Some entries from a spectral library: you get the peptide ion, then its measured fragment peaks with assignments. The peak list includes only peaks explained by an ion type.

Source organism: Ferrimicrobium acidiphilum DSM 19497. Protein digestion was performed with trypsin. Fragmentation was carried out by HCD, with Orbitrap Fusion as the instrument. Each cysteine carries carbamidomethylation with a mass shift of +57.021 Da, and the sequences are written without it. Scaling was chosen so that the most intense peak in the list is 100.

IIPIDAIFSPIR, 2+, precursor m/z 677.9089
183.149,28 (internal IP-CO)
199.180,24 (a2)
211.144,13 (internal IP)
227.174,6 (b2)
326.171,16 (internal PID)
385.256,5 (y3)
397.208,24 (internal PIDA)
472.288,11 (y4)
510.290,6 (internal PIDAI)
564.825,49 (y10^2)
619.358,50 (y5)
657.358,4 (internal PIDAIF)
732.442,20 (y6)
803.479,24 (y7)
918.505,100 (y8)
1031.590,18 (y9)
1128.640,79 (y10)
Estimated probability: 0.99